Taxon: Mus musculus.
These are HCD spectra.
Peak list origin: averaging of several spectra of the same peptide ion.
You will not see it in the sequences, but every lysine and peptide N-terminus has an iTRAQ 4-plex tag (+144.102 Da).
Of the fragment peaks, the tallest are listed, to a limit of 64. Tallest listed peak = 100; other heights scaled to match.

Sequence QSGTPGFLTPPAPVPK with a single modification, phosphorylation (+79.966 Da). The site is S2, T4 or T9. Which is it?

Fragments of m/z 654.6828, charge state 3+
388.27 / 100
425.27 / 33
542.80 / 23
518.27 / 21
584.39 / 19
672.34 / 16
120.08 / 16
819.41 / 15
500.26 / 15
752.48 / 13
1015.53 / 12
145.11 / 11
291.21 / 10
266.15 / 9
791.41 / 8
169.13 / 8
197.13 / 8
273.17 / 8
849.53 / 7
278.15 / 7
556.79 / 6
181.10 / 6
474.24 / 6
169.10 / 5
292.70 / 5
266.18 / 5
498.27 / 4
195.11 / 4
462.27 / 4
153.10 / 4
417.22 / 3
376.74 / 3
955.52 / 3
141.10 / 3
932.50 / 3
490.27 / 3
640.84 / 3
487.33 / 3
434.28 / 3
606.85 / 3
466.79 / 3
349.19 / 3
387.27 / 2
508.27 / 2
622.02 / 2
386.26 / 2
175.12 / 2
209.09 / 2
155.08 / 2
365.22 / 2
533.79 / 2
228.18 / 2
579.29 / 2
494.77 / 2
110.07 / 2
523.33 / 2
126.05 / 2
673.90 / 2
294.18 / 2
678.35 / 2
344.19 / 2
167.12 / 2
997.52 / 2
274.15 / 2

Modification site T9, peptide QSGTPGFLT(ph)PPAPVPK. The ion evidence from b4 at 518.27, b6 at 672.34 and b7 at 819.41 matches a modified T9 and not a modification on T4. There is a fit between b4 at 518.27, b6 at 672.34 and b7 at 819.41 and T9, and none between b4 at 518.27, b6 at 672.34 and b7 at 819.41 and S2.

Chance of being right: 99%
Peak annotations: 120.08: imm(F), 141.10: int PA-CO, 145.11: intact tag, 155.08: int PG, 167.12: int PP-CO, 169.10: int PA, 169.13: int PV-CO, 195.11: int PP, 197.13: int PV, 266.15: int PPA, 273.17: b1, 291.21: y1, 292.70: y4++, 294.18: int PVP, 365.22: int PAPV, 376.74: y6++, 388.27: y2, 417.22: b3, 425.27: y7++, 462.27: int PPAPV, 466.79: y8-H3PO4++, 487.33: y3, 490.27: a4, 500.26: b4-H2O, 518.27: b4, 523.33: y9-H3PO4++, 584.39: y4, 622.02: p-H3PO4+++, 672.34: b6, 673.90: y12-H3PO4++, 752.48: y6, 791.41: a7, 819.41: b7, 849.53: y7, 932.50: b8, 1015.53: b9-H3PO4